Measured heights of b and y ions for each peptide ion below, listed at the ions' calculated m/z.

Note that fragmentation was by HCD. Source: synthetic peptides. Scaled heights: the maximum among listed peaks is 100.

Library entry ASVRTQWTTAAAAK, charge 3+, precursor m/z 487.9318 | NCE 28
145.097:3 "y3++",
147.113:12 "y1",
159.076:22 "b2",
207.627:1 "b4++",
218.150:15 "y2",
266.658:13 "y6++",
289.187:13 "y3",
317.182:5 "y7++",
322.180:7 "b6++",
360.224:26 "y4",
410.222:3 "y8++",
414.246:7 "b4",
415.219:15 "b7++",
431.261:41 "y5",
465.743:12 "b8++",
515.294:6 "b5",
532.309:100 "y6",
551.786:2 "b10++",
587.304:1 "b11++",
602.825:23 "y11++",
633.357:75 "y7",
643.352:86 "b6",
652.359:87 "y12++",
695.875:67 "y13++",
819.436:18 "y8",
829.432:21 "b7",
930.479:5 "b8",
1031.527:1 "b9"

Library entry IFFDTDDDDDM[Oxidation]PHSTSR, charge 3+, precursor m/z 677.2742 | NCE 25
175.119:2 "y1",
261.160:47 "b2",
262.151:2 "y2",
363.199:4 "y3",
408.228:3 "b3",
416.193:2 "y7++",
450.231:8 "y4",
473.706:3 "y8++",
523.255:3 "b4",
531.219:3 "y9++",
587.290:2 "y5",
588.733:5 "y10++",
624.303:1 "b5",
646.246:12 "y11++",
684.342:16 "y6",
703.760:17 "y12++",
754.284:33 "y13++",
811.797:47 "y14++",
831.378:4 "y7",
885.331:100 "y15++",
946.405:2 "y8",
958.866:16 "y16++",
1061.432:2 "y9",
1176.459:2 "y10",
1291.486:1 "y11"

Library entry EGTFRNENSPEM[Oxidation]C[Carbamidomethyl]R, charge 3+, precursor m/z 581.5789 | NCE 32
175.119:6 "y1",
187.071:6 "b2",
288.119:2 "b3",
335.150:13 "y2",
354.644:78 "y5++",
398.160:10 "y6++",
435.187:1 "b4",
482.185:24 "y3",
518.228:3 "b9++",
591.289:2 "b5",
611.228:32 "y4",
654.775:5 "y10++",
705.331:3 "b6",
708.280:100 "y5",
728.309:8 "y11++",
778.833:10 "y12++",
795.312:16 "y6",
807.343:10 "y13++",
834.374:10 "b7",
909.355:5 "y7",
948.417:10 "b8",
1035.449:7 "b9"

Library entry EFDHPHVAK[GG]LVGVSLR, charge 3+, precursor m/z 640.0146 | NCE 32
175.119:19 "y1",
277.118:4 "b2",
375.235:8 "y3",
474.303:12 "y4",
493.311:5 "y8++",
529.204:11 "b4",
531.325:100 "y5",
588.283:15 "b9++",
630.393:81 "y6",
644.825:8 "b10++",
646.893:6 "y11++",
695.420:19 "y12++",
743.477:44 "y7",
763.316:14 "b6",
862.384:14 "b7",
933.421:16 "b8",
985.615:17 "y8",
1056.652:13 "y9",
1155.721:5 "y10",
1175.559:5 "b9"

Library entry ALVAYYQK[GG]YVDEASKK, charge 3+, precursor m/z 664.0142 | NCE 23
147.113:2 "y1",
185.128:41 "b2",
284.197:19 "b3",
355.234:7 "b4",
362.240:1 "y3",
433.277:1 "y4",
518.297:2 "b5",
562.320:3 "y5",
591.312:2 "y9++",
655.341:6 "y10++",
677.346:4 "y6",
736.873:19 "y11++",
776.415:4 "y7",
818.404:44 "y12++",
853.923:96 "y13++",
903.457:100 "y14++",
939.478:4 "y8",
959.999:2 "y15++"

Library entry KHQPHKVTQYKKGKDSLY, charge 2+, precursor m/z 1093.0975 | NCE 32
266.161:33 "b2",
394.220:100 "b3",
682.341:45 "y6",
688.383:19 "b11++",
752.431:19 "b12++",
810.436:43 "y7",
844.989:38 "b14++",
847.965:24 "y14++",
855.495:24 "b7",
896.491:36 "y15++",
902.502:47 "b15++",
938.531:22 "y8",
960.521:22 "y16++",
1002.560:100 "b17++",
1029.050:77 "y17++",
1330.700:27 "y11",
1375.759:36 "b11",
1791.975:47 "y15"